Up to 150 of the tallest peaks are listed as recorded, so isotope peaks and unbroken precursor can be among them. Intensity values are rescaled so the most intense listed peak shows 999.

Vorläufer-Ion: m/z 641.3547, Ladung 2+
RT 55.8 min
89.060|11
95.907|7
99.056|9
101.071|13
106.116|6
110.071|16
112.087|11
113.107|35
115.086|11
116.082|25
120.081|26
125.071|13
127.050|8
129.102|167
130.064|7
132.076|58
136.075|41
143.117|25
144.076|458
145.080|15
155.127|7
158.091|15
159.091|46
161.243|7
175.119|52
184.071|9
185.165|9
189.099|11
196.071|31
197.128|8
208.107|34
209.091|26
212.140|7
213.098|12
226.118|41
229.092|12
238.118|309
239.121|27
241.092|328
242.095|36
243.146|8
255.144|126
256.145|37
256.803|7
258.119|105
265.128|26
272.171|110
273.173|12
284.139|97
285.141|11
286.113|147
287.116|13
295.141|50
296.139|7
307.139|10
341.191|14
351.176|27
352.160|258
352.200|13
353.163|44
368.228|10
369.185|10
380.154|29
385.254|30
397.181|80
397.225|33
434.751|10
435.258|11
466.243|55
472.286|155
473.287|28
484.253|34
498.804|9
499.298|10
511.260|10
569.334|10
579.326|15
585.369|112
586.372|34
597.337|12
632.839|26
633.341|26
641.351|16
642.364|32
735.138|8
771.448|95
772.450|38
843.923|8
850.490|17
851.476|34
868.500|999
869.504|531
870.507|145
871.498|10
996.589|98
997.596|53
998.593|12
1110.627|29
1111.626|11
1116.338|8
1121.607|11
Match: NGNKPWISLPR, confident
Elemental formula: C58H92N18O15; Calculated mass: 1280.6990 Da; Matched intensity: 66%; Cleavages seen: 9 of 10; Order taken from the database: N1-G2
Marked peaks: y1 at 175.119 | y2 at 272.171 | y3 at 385.254 | y4 at 472.286 | y5 at 585.369 | y6 at 771.448 | y7 at 868.500 | y7^2 at 434.751 | y8 at 996.589 | y8^2 at 498.804 | y9 at 1110.627 | b3 at 286.113 | b5 at 511.260 | y1-NH3 at 158.091 | y2-NH3 at 255.144 | y3-NH3 at 368.228 | y7-H2O at 850.490 | y7-NH3 at 851.476 | b4-NH3 at 397.181 | a2 at 144.076 | a3 at 258.119 | precursor-NH3^2 at 632.839 | precursor^2 at 641.351 | int NK at 243.146 | int PW-CO at 256.145 | int PW at 284.139 | int PWI at 397.225 | int PWIS at 484.253 | int PWISL at 597.337 | Imm-R-NH3 at 112.087 | Imm-W at 159.091 | a2 iso1 at 145.080 | y2 iso1 at 273.173 | int PW iso1 at 285.141 | b3 iso1 at 287.116 | y4 iso1 at 473.287 | y5 iso1 at 586.372 | precursor-NH3^2 iso1 at 633.341 | y6 iso1 at 772.450 | y7 iso1 at 869.504 | y7 iso2 at 870.507 | y8 iso1 at 997.596 | y8 iso2 at 998.593 | y9 iso1 at 1111.626

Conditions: Taxon: Homo sapiens. Conditions of this sample: strain: HEK293; material: NOX4 co-immunoprecipitate from cell lysate; treatment: bait: anti-NOX4 antibody; mixed: NOX4 overexpressing versus control HEK293 cells; fraction: gel slice 04. Spectra were acquired by HCD fragmentation.